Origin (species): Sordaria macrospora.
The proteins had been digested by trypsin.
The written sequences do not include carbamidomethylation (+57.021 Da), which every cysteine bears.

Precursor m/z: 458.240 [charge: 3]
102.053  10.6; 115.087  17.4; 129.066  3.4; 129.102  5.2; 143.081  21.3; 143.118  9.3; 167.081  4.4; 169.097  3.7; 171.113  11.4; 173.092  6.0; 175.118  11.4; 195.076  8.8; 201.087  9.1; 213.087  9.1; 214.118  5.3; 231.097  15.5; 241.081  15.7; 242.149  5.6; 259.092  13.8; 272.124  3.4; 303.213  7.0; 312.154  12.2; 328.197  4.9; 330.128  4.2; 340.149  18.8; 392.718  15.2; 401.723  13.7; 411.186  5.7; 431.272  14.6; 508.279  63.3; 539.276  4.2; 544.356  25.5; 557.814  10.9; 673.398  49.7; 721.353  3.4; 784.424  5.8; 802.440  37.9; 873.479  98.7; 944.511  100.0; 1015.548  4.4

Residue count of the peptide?
The peptide is 12 residues long.

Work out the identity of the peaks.
175.118 -> y1, 303.213 -> y2, 431.272 -> y3, 544.356 -> y4, 673.398 -> y5, 802.440 -> y6, 401.723 -> y6^2+, 873.479 -> y7, 944.511 -> y8, 1015.548 -> y9, 508.279 -> y9^2+, 557.814 -> y10^2+, 259.092 -> b2, 328.197 -> y5-H2O^2+, 784.424 -> y6-H2O, 392.718 -> y6-H2O^2+, 241.081 -> b2-H2O, 340.149 -> b3-H2O, 411.186 -> b4-H2O, 102.053 -> a1, 231.097 -> a2, 115.087 -> internal AA-CO, 143.081 -> internal AA, 143.118 -> internal VA-CO, 171.113 -> internal VA, 173.092 -> internal AE-CO, 201.087 -> internal AE, 214.118 -> internal AAA, 242.149 -> internal LQ, 272.124 -> internal AAE, 330.128 -> internal AEE

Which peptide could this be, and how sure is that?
{"EEVAAAEELQKR": 0.99}

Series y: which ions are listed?
y1, y2, y3, y4, y5, y6, y7, y8, y9 and y10.

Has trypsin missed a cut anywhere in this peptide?
1 in total, after K11.

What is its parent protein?
Uncharacterized protein (SMACR_03465, A0A8S8ZXP4), residues 700 to 711.

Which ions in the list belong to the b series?
b2.